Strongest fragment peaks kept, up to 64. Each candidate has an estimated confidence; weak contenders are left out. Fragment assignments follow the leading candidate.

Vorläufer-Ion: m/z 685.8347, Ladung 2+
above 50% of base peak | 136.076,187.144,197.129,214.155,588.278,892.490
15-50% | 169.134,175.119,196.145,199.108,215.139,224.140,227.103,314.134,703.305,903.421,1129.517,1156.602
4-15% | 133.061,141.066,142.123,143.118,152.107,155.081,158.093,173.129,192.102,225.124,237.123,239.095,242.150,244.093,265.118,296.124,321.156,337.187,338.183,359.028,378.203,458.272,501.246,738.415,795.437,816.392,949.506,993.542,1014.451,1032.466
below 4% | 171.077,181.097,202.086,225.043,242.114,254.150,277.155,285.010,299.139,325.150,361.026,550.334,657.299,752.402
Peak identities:
- imm(Y), 136.076
- y1-NH3+, 158.093
- y1+, 175.119
- int PE-CO, 199.108
- a2+, 214.155
- b2-H2O+, 224.140
- b2-NH3+, 225.124
- int PE, 227.103
- b2+, 242.150
- int PES-H2O, 296.124
- int PES, 314.134
- y2-NH3+, 321.156
- y2+, 338.183
- y3+, 501.246
- y4+, 588.278
- y5+, 703.305
- y6+, 816.392
- y7+, 903.421
- y8-H2O+, 1014.451
- y8+, 1032.466
- y9+, 1129.517
Putative peptide: QLPESLN[+0.9840]SYYR (near certain)
Calculated monoisotopic mass: 1369.6514 Da
Mass error: +2.5 ppm
Intensity explained: 49%
Bonds covered: 9 of 10
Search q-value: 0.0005
From protein: Ceruloplasmin (CP, F6PQ46)
Residues: 719-729
Neutral mass: 1369.655 Da

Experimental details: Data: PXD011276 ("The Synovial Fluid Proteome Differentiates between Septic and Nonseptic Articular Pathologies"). Source organism: Equus caballus. Conditions of this sample: material: synovial fluid; health: osteochondrosis; extract: ProteoMiner low-abundance protein enrichment, on-bead tryptic digest. Cleavage enzyme: trypsin. Instrument used: Q Exactive.